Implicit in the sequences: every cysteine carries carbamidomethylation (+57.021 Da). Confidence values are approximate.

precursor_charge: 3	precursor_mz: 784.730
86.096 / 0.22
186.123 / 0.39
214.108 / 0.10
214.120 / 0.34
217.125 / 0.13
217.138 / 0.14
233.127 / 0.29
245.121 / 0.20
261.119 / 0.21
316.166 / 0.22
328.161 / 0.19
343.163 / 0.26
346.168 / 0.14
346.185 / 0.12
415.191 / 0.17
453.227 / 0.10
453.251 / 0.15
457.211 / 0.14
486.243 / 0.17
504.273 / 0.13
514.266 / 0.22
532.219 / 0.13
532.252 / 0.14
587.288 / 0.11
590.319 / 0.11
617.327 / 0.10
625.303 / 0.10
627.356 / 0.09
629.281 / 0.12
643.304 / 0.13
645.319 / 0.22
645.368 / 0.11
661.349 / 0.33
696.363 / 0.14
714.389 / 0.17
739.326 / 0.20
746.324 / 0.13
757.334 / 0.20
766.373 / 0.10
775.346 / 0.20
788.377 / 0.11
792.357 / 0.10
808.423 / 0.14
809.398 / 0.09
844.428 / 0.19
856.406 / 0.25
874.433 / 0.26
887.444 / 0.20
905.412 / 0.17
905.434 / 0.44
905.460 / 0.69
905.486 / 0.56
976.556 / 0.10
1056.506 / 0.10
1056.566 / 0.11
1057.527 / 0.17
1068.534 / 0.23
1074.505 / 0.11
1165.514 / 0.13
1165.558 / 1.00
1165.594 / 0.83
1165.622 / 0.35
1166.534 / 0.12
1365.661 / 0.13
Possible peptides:
#1 NVEPFTSVLSLPYPFASEINK: secure
Modifications: none; Formula: C110H166N24O33; Calculated monoisotopic mass: 2351.2049 Da; Backbone bonds with an ion: 10 of 20; Protein match: Large ribosomal subunit protein uL1m (MRPL1, Q9BYD6); Protein positions: 136-156; Taxon: Homo sapiens; Observed mass: 2351.168 Da; Residues the ladder does not order: N1-V2, P4-F5, T6-V8, L9-L11, S17-K21
Peak identities:
86.096 L/I immonium
186.123 a2
214.120 b2
316.166 int(PFA)
343.163 b3
587.288 b5
590.319 y5
661.349 y6
808.423 y7
856.406 b8-18
874.433 b8
905.460 y8
1057.527 b10-17
1068.534 y9
1165.594 y10

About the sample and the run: The sample was prepared from Homo sapiens. Enzyme: trypsin. The experiment used TripleTOF 5600 as its mass spectrometer.